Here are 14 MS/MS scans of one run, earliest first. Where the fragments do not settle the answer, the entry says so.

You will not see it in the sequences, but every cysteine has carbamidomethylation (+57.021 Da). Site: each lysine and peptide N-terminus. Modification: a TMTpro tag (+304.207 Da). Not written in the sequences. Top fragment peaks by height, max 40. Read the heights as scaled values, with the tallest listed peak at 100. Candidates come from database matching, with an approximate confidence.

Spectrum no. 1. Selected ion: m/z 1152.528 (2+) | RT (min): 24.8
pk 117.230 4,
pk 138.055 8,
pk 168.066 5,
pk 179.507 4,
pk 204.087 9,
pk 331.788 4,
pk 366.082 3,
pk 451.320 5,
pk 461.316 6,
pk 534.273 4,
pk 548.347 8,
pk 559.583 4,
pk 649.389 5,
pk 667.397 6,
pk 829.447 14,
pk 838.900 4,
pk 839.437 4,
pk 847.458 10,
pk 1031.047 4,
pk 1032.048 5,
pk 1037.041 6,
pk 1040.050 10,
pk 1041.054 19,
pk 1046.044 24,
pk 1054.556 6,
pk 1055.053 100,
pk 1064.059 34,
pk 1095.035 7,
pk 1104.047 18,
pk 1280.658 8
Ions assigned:
mz,ion
451.320,y1+
667.397,y3+
839.437,y5+
461.316,b1+
548.347,b2+
847.458,b5+
649.389,y3-H2O+
829.447,b5-H2O+
Sequence: RSPSDAGRS[+79.9663]S[+79.9663]GDESK
Conf.: possible
Alternatives: RSPS[+79.9663]DAGRSS[+79.9663]GDESK - unlikely; RSPS[+79.9663]DAGRS[+79.9663]SGDESK - unlikely; RS[+79.9663]PSDAGRSS[+79.9663]GDESK - unlikely
Too few site-determining ions to place the modification firmly.
From protein: Neuron navigator 2 (NAV2, Q8IVL1) | Measured neutral mass: 2303.041 Da

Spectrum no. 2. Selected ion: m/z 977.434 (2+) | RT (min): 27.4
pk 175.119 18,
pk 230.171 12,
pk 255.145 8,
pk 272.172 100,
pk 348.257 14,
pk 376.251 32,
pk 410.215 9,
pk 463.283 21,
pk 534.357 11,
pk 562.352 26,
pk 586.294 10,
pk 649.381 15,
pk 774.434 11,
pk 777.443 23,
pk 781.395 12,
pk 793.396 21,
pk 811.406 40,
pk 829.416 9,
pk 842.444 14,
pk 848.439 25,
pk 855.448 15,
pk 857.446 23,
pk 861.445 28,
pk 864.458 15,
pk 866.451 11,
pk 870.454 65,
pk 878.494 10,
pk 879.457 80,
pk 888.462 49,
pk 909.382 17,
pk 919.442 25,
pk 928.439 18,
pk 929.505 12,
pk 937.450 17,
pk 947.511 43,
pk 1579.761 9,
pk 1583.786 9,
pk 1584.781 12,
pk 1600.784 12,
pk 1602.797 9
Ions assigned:
mz,ion
175.119,y1+
272.172,y2+
909.382,y8+
376.251,b1+
463.283,b2+
562.352,b3+
649.381,b4+
777.443,b5+
878.494,b6+
255.145,y2-NH3+
586.294,y6-H3PO4+
811.406,y8-H3PO4+
947.511,b7-H3PO4+
348.257,a1+
534.357,a3+
928.439,parent-H3PO4++
Sequence: ASVSQTS[+79.9663]PQSASS[+79.9663]PR
Conf.: probable
Alternatives: ASVSQTS[+79.9663]PQS[+79.9663]ASSPR - unlikely; ASVSQTS[+79.9663]PQSAS[+79.9663]SPR - unlikely
Too few site-determining ions to place the modification firmly.
From protein: RB1-inducible coiled-coil protein 1 (RB1CC1, Q8TDY2) | Measured neutral mass: 1952.853 Da | Stretches of unproven order: P8-S13

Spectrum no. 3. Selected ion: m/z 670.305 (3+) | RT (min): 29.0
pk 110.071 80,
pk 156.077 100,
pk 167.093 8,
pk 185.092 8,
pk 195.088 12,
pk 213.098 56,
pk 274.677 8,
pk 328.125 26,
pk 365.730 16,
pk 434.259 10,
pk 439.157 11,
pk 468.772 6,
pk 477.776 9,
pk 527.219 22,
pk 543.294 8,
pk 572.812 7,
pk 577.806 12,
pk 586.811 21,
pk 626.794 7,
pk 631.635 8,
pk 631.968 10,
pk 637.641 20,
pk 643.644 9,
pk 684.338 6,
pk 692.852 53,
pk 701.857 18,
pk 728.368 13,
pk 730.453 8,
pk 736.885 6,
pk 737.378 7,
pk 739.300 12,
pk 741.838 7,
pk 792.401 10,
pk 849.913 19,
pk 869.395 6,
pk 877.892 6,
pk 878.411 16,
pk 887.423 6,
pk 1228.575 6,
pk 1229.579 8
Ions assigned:
mz,ion
156.077,y1+
213.098,y2+
328.125,y3+
527.219,y5+
739.300,y7+
274.677,b2++
741.838,b10++
195.088,y2-H2O+
439.157,y4-NH3+
730.453,b4-H3PO4+
365.730,b4-H3PO4++
434.259,b5-H3PO4++
477.776,b6-H3PO4++
543.294,b7-H3PO4++
586.811,b8-H3PO4++
626.794,b8-H2O++
692.852,b10-H3PO4++
728.368,b11-H3PO4++
792.401,b12-H3PO4++
849.913,b13-H3PO4++
637.641,parent-H3PO4+++
185.092,int SP
110.071,Imm-H
Sequence: SRLS[+79.9663]HSMSPDAQDGH
Conf.: likely
Alternatives: S[+79.9663]RLSHSMSPDAQDGH - unlikely
Too few site-determining ions to place the modification firmly.
From protein: Cordon-bleu protein-like 1 (COBLL1, Q53SF7) | Measured neutral mass: 2007.893 Da

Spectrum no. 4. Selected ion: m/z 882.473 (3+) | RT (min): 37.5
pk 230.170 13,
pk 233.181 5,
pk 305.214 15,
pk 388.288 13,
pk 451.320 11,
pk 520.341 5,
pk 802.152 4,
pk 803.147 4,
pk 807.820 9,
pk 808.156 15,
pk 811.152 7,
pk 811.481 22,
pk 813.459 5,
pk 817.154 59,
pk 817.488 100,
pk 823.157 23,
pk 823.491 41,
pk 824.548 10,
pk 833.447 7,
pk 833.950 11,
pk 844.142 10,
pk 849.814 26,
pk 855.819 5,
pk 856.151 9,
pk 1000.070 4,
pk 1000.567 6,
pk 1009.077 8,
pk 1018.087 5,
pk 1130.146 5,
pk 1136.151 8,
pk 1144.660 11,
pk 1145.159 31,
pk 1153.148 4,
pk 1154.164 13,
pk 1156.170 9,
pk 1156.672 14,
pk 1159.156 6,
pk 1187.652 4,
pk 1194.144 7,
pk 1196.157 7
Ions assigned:
mz,ion
451.320,y1+
824.548,b2+
520.341,y2-H3PO4+
849.814,parent-H3PO4+++
305.214,cleaved tag
Sequence: SKPNLPSESRS[+79.9663]RS[+79.9663]K
Conf.: unlikely
Alternatives: SKPNLPS[+79.9663]ESRSRS[+79.9663]K - unlikely; SKPNLPSES[+79.9663]RSRS[+79.9663]K - unlikely
Too few site-determining ions to place the modification firmly.
Measured neutral mass: 2644.397 Da

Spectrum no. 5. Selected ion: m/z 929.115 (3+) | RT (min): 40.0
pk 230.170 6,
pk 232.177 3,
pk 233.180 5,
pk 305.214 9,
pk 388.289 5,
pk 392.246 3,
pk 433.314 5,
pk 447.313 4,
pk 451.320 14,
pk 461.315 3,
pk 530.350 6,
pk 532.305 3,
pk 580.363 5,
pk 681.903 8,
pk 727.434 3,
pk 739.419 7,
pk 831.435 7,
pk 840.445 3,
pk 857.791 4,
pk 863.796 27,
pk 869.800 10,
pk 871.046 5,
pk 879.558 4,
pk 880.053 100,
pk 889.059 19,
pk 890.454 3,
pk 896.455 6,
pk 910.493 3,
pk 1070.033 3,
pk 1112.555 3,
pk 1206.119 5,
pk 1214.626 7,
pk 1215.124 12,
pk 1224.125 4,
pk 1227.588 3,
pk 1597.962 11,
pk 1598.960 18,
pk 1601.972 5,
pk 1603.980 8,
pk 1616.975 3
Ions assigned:
mz,ion
451.320,y1+
580.363,y2+
727.434,y3+
461.315,b1+
447.313,b2++
910.493,y5-H3PO4+
1112.555,y7-H3PO4+
1227.588,y8-H3PO4+
530.350,b4-H3PO4++
681.903,b7-H3PO4++
739.419,b8-H3PO4++
840.445,b10-H3PO4++
896.455,parent-H3PO4+++
305.214,cleaved tag
Sequence: RKPS[+79.9663]TSDDSDS[+79.9663]NFEK
Conf.: probable
From protein: DNA topoisomerase 2-alpha (TOP2A, P11388) | Measured neutral mass: 2784.323 Da | Stretches of unproven order: P3-N12

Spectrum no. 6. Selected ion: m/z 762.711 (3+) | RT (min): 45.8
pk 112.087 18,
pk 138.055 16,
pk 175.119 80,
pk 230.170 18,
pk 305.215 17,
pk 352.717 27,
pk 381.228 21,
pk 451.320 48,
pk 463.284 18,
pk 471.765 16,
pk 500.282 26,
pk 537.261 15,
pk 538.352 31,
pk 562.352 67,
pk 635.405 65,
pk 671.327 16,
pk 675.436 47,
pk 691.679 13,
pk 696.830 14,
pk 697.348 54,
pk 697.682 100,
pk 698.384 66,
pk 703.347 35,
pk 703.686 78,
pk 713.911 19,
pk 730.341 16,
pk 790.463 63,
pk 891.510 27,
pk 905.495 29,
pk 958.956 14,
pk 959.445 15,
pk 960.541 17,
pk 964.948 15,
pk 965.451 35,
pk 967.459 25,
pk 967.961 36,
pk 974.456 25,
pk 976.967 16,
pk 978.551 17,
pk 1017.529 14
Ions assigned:
mz,ion
451.320,y1+
538.352,y2+
635.405,y3+
463.284,b2+
562.352,b3+
675.436,b4+
790.463,b5+
891.510,b6+
978.551,b7+
352.717,y4-H3PO4++
381.228,y5-H3PO4++
905.495,y7-H3PO4+
960.541,b7-H2O+
305.215,cleaved tag
Sequence: ASVLDTSM[+15.9949]SAGSGS[+79.9663]PSK
Conf.: probable
From protein: LIM and calponin homology domains-containing protein 1 (LIMCH1, Q9UPQ0) | Measured neutral mass: 2285.111 Da | Stretches of unproven order: A1-S2, M8-S14

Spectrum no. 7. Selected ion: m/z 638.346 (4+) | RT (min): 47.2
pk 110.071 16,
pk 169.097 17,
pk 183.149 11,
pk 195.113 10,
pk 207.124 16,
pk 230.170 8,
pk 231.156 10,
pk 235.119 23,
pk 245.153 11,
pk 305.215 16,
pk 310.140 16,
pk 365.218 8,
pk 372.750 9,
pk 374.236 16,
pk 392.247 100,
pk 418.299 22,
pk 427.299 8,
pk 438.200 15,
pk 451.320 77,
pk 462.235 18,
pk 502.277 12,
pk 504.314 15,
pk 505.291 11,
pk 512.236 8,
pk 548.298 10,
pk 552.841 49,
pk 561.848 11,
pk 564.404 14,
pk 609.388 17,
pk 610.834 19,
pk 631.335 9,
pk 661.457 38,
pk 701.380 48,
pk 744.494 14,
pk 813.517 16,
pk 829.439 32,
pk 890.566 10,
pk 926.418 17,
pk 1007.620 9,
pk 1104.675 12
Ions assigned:
mz,ion
451.320,y1+
564.404,y2+
661.457,y3+
610.834,y8++
392.247,b1+
701.380,b4+
829.439,b5+
744.494,y4-H3PO4+
372.750,y4-H3PO4++
561.848,y8-H3PO4++
169.097,int PA
195.113,int PP
207.124,int PH-CO
235.119,int PH
310.140,int PPD
365.218,int PAVP
438.200,int PPDQ
502.277,int PAVPH
110.071,Imm-H
305.215,cleaved tag
Sequence: SPPDQPAVPHPPPST[+79.9663]PIK
Conf.: probable
From protein: Alpha-adducin (ADD1, P35611) | Measured neutral mass: 2549.355 Da | Stretches of unproven order: P2-D4, P6-H10, P11-T15

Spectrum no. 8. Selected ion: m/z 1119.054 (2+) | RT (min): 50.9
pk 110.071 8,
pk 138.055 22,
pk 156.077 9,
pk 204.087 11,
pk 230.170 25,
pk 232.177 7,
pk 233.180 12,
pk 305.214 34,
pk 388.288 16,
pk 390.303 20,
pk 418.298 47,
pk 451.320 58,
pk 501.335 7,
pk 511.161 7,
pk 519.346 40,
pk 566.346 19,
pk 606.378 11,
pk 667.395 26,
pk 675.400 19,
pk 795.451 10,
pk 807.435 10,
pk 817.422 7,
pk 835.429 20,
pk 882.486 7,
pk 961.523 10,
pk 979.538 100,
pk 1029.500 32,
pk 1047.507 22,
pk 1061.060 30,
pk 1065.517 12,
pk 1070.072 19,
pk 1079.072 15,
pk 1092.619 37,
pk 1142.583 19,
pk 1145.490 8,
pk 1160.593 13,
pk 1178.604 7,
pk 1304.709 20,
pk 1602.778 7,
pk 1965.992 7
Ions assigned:
mz,ion
451.320,y1+
566.346,y2+
667.395,y3+
795.451,y4+
882.486,y5+
979.538,y6+
1092.619,y7+
1304.709,y9+
418.298,b1+
519.346,b2+
606.378,b3+
1145.490,b7+
961.523,y6-H2O+
501.335,b2-H2O+
675.400,b4-H3PO4+
835.429,b5-H3PO4+
1047.507,b7-H3PO4+
1160.593,b8-H3PO4+
390.303,a1+
1070.072,parent-H3PO4++
305.214,cleaved tag
Sequence: LTSS[+79.9663]CPDLPSQTDK
Conf.: confident
From protein: Syntaxin-17 (STX17, P56962) | Measured neutral mass: 2236.093 Da | Stretches of unproven order: S4-C5, P6-D7

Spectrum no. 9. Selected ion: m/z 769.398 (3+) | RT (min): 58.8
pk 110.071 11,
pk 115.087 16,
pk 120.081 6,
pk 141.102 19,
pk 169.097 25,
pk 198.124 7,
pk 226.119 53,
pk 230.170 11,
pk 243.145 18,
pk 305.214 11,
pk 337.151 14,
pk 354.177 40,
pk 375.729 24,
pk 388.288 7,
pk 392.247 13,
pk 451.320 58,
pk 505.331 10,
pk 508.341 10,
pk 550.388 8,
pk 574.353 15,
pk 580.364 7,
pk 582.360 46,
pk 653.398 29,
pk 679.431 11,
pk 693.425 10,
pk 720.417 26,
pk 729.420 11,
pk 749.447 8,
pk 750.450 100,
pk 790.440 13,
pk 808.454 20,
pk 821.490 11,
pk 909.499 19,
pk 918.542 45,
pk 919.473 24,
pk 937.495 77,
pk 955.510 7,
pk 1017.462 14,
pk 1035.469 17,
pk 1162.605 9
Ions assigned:
mz,ion
451.320,y1+
582.360,y2+
653.398,y3+
750.450,y4+
375.729,y4++
821.490,y5+
918.542,y6+
392.247,b1+
505.331,b2+
1035.469,b6+
574.353,b3-H3PO4+
808.454,b5-H3PO4+
937.495,b6-H3PO4+
1017.462,b6-H2O+
1162.605,b8-H3PO4+
141.102,int PA-CO
169.097,int PA
198.124,int PQ-CO
226.119,int PQ
354.177,int PQQ
120.081,Imm-F
305.214,cleaved tag
Sequence: SLS[+79.9663]FSEPQQPAPAMK
Conf.: probable
Alternatives: SLSFS[+79.9663]EPQQPAPAMK - unlikely
Too few site-determining ions to place the modification firmly.
From protein: Zinc finger protein 395 (ZNF395, Q9H8N7) | Measured neutral mass: 2305.172 Da | Stretches of unproven order: S3-E6, P7-Q9

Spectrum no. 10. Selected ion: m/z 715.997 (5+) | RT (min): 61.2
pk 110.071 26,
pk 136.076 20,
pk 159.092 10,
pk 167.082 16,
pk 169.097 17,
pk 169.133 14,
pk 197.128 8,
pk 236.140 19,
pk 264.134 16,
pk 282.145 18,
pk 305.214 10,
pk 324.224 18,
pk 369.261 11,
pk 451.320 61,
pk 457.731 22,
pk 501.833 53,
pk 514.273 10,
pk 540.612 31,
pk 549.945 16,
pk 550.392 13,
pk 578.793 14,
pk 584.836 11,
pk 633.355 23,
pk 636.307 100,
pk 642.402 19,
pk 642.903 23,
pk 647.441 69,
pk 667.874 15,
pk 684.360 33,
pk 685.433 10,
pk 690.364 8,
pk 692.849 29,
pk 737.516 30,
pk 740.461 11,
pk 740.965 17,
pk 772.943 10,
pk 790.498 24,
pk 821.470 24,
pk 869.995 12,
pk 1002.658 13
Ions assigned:
mz,ion
451.320,y1+
550.392,y2+
647.441,y3+
324.224,y3++
737.516,b1+
369.261,b1++
1002.658,b4+
501.833,b4++
642.402,b7++
740.461,b9++
264.134,int PPS-H2O
282.145,int PPS
159.092,Imm-W
305.214,cleaved tag
642.903,b7++ M+1
740.965,b9++ M+1
Sequence: KPPAPPSPVQSQSPSTNWS[+79.9663]PAVPVK
Conf.: possible
Alternatives: KPPAPPSPVQSQS[+79.9663]PSTNWSPAVPVK - unlikely; KPPAPPSPVQS[+79.9663]QSPSTNWSPAVPVK - unlikely; KPPAPPSPVQSQSPS[+79.9663]TNWSPAVPVK - unlikely
Too few site-determining ions to place the modification firmly.
From protein: Serine/arginine repetitive matrix protein 1 (SRRM1, Q8IYB3) | Measured neutral mass: 3574.949 Da

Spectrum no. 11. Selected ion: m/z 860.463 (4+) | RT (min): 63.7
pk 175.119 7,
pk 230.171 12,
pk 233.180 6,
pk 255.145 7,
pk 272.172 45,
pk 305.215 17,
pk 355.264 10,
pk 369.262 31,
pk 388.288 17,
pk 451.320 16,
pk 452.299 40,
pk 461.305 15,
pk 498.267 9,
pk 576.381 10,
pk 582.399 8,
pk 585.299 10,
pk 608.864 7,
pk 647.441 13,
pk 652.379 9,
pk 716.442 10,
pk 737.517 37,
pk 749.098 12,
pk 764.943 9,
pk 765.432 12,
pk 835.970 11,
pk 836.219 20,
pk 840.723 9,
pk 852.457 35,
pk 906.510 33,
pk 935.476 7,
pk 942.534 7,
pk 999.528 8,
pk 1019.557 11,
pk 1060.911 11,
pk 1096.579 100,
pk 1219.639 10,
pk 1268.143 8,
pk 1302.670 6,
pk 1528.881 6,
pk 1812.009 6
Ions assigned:
mz,ion
175.119,y1+
272.172,y2+
498.267,y4+
585.299,y5+
852.457,y8+
999.528,y9+
1096.579,y10+
1528.881,y11+
764.943,y11++
1812.009,y13+
906.510,y13++
1019.557,y15++
1219.639,y19++
737.517,b1+
369.262,b1++
255.145,y2-NH3+
1302.670,y21-H3PO4++
452.299,b3-H3PO4++
608.864,b6-H3PO4++
652.379,b7-H3PO4++
765.432,b9-H3PO4++
835.970,parent-H3PO4++++
716.442,int PWK
942.534,int PEPWK
305.215,cleaved tag
836.219,parent-H3PO4++++ M+1
Sequence: KPS[+79.9663]PSESPEPWKPFPAVSPEPR
Conf.: probable
Alternatives: KPSPS[+79.9663]ESPEPWKPFPAVSPEPR - unlikely
Too few site-determining ions to place the modification firmly.
From protein: Chromosome alignment-maintaining phosphoprotein 1 (CHAMP1, Q96JM3) | Measured neutral mass: 3437.823 Da | Stretches of unproven order: P2-S3, P4-S7, P8-E9, P10-W11, P15-V17, P19-E20

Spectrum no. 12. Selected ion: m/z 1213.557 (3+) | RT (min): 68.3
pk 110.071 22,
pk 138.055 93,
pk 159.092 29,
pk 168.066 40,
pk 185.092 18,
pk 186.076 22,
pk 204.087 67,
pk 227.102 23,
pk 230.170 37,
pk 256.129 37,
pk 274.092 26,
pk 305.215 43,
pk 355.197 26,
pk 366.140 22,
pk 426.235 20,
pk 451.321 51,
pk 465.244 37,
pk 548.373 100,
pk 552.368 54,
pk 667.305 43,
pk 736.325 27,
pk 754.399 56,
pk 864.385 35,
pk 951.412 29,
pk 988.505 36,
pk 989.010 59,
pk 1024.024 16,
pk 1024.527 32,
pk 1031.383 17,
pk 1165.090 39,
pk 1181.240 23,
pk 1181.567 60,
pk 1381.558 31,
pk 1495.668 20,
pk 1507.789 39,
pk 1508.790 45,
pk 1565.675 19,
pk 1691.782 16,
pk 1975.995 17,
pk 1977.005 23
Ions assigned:
mz,ion
451.321,y1+
552.368,y2+
1507.789,y10+
754.399,y10++
1975.995,y14+
988.505,y14++
1024.024,y15++
465.244,b1+
667.305,b3+
736.325,b4-H3PO4+
864.385,b5-H3PO4+
951.412,b6-H3PO4+
1031.383,b6-H2O+
1381.558,b9-H3PO4+
1565.675,b11-H3PO4+
159.092,Imm-W
305.215,cleaved tag
989.010,y14++ M+1
1024.527,y15++ M+1
1508.790,y10+ M+1
1977.005,y14+ M+1
Sequence: CSDS[+79.9663]QSWEDIAPEIEPCAENRLDTK
Conf.: probable
Alternatives: CSDSQS[+79.9663]WEDIAPEIEPCAENRLDTK - unlikely
Too few site-determining ions to place the modification firmly.
From protein: TP53-binding protein 1 (TP53BP1, Q12888) | Measured neutral mass: 3637.649 Da | Stretches of unproven order: S2-D3, S4-I10, P12-E15, P16-D23

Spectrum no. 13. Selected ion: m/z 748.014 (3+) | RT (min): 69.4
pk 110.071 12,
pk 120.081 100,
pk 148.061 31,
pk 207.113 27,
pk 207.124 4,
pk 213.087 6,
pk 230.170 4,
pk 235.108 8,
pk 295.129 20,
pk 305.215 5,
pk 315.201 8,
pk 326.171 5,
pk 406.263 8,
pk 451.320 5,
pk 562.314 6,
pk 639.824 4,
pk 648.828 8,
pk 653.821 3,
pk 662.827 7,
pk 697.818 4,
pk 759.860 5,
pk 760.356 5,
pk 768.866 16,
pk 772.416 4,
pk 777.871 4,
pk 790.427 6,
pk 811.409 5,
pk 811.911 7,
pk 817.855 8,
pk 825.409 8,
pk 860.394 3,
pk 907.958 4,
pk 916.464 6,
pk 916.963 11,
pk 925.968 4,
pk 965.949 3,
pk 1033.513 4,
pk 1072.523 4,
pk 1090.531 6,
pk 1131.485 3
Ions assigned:
mz,ion
148.061,y1+
295.129,y2+
406.263,b1+
1131.485,b7+
817.855,b12++
562.314,b3-H3PO4+
790.427,b5-H3PO4+
1033.513,b7-H3PO4+
1090.531,b8-H3PO4+
662.827,b10-H3PO4++
768.866,b12-H3PO4++
825.409,b13-H3PO4++
965.949,b15-NH3++
207.113,int SF-CO
213.087,int PD
235.108,int SF
326.171,int PDL
110.071,Imm-H
120.081,Imm-F
305.215,cleaved tag
Sequence: TSS[+79.9663]LDNEGPHPDLLSFE
Conf.: possible
Alternatives: TS[+79.9663]SLDNEGPHPDLLSFE - possible
Too few site-determining ions to place the modification firmly.
From protein: Uncharacterized protein C1orf226 (C1orf226, A1L170) | Measured neutral mass: 2241.020 Da

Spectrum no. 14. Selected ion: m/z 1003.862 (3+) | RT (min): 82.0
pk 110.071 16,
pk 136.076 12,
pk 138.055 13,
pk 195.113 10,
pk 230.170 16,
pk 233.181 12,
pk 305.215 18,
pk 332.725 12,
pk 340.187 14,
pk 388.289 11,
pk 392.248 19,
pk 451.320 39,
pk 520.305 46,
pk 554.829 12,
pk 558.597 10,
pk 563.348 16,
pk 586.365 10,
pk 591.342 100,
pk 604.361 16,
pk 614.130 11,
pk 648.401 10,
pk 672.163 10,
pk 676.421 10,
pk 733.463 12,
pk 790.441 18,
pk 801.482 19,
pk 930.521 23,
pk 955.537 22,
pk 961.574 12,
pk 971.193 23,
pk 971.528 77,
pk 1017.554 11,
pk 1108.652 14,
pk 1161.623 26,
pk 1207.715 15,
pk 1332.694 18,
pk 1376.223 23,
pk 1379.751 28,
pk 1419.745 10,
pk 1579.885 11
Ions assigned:
mz,ion
451.320,y1+
332.725,y3++
392.248,b1+
520.305,b2+
591.342,b3+
801.482,b5+
930.521,b6+
1017.554,b7+
1332.694,b10+
733.463,y4-H3PO4+
961.574,y6-H3PO4+
1108.652,y7-H3PO4+
554.829,y7-H3PO4++
1207.715,y8-H3PO4+
604.361,y8-H3PO4++
1379.751,y10-H3PO4+
1579.885,y12-H3PO4+
790.441,y12-H3PO4++
563.348,a3+
971.193,parent-H3PO4+++
340.187,int PLE
305.215,cleaved tag
Sequence: SQAPLESSLDSLGDVFLDS[+79.9663]GRK
Conf.: probable
From protein: Nuclear mitotic apparatus protein 1 (NUMA1, Q14980) | Measured neutral mass: 3008.564 Da | Stretches of unproven order: P4-L5, S8-D10, S11-S19, G20-R21

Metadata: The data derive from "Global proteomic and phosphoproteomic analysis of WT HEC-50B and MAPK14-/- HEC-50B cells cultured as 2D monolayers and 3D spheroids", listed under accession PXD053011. The analysed material came from Homo sapiens. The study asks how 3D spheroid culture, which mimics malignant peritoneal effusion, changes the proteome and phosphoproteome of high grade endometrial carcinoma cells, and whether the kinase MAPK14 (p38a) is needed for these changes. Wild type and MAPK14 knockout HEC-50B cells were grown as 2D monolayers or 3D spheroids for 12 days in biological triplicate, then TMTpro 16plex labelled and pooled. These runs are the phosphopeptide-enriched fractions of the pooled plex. The sample: strain: HEC-50B; material: cells; time: 12 days culture; extract: phosphopeptides (Fe-NTA enrichment); mixed conditions: wild type and MAPK14 knockout, 2D monolayer and 3D spheroid; fraction: 4. Proteins were cut into peptides with trypsin. Peptides were fragmented with HCD and the spectra were recorded on Orbitrap Exploris 480.